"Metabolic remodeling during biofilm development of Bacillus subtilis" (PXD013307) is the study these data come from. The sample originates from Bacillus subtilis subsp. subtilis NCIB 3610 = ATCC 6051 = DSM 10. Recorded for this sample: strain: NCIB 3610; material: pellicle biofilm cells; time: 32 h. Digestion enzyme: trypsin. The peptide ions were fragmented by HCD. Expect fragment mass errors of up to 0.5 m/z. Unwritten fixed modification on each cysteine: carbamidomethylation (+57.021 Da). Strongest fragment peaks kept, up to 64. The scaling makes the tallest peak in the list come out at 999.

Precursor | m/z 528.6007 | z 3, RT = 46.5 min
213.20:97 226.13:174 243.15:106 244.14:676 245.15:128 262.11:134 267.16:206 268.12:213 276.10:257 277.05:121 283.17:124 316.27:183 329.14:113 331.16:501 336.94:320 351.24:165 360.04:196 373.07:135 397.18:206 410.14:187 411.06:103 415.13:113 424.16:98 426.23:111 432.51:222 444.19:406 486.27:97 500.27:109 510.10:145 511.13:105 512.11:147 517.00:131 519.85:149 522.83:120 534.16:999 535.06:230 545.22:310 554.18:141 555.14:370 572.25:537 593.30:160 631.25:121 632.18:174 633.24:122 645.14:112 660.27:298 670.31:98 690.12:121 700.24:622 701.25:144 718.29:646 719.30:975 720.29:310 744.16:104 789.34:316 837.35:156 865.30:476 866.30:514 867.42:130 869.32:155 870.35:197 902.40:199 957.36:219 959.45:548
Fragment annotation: 244.14 (y2 +PK); 331.16 (y3 +S); 444.19 (y4 +I); 572.25 (y5 +Q); 866.30 (y7 +FF); 534.16 (b4); 631.25 (b5 +P); 316.27 (b5++); 718.29 (b6 +S); 865.30 (b7 +F); 426.23 (y4-H2O); 700.24 (b6-H2O); 360.04 (y6++ or b6++); 719.30 (y6 or b12++); 522.83 (prec-H2O+++); 535.06 (b4 isotope); 701.25 (b6-H2O isotope); 867.42 (y7 isotope)
Putative IDs: {"DRFDPSFFQISPK": 0.99}
Intensity explained: 48%
Bond coverage: 8 of 12
Source protein: Polyketide synthase PksJ (pksJ, P40806)
Organism: Bacillus subtilis
Precursor neutral mass: 1582.780 Da